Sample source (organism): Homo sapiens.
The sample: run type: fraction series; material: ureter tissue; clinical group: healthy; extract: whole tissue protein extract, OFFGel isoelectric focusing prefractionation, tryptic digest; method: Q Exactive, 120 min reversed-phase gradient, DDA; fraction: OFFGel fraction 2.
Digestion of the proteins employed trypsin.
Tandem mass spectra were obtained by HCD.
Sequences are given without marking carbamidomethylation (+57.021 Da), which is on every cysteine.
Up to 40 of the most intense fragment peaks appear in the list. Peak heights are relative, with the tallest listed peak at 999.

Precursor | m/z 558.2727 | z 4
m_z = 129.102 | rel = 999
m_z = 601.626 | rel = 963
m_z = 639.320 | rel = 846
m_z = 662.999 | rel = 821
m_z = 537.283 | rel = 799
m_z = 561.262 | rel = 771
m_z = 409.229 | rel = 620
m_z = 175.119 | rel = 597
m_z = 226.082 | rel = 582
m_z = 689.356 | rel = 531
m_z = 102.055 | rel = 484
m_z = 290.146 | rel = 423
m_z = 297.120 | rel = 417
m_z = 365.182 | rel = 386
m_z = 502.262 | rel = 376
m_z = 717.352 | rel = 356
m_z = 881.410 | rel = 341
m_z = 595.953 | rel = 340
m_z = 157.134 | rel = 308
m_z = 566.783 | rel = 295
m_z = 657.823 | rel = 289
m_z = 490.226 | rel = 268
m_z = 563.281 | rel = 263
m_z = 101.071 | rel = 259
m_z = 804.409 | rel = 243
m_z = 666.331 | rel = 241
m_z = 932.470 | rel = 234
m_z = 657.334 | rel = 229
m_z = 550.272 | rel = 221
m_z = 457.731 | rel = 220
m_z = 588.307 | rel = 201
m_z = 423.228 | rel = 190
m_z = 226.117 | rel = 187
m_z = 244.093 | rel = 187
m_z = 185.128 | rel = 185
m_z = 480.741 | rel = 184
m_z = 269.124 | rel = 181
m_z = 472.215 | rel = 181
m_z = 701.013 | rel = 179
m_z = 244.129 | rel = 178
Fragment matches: 175.119 y1 +R | 290.146 y2 +D | 490.226 y4 +AE | 561.262 y5 +A | 689.356 y6 +K | 409.229 y7++ +K | 932.470 y8 +D | 502.262 y9++ +A | 566.783 y10++ +E | 666.331 y12++ +QA | 563.281 y15+++ +RAE | 601.626 y16+++ +D | 639.320 y17+++ +L | 662.999 y18+++ +A | 701.013 y19+++ +N | 244.093 b2 +EN | 472.215 y4-H2O | 657.823 y12-NH3++ | 226.082 b2-H2O | 297.120 b3-H2O | 881.410 b8-H2O | 102.055 a1 | 157.134 int AL-CO | 185.128 int AL | 244.129 int DK | 101.071 Imm-Q
Match: ENALDRAEQAEADKKAAEDR
Match probability: 99%
Competing matches: none close
Modified residues: none
Molecular formula: C89H148N30O37
Calculated monoisotopic mass: 2229.0622 Da
Mass error: -0.2 ppm
Intensity explained: 70%
Species: Homo sapiens
Order not shown by the fragments: R6-E8, Q9-A10, A17-E18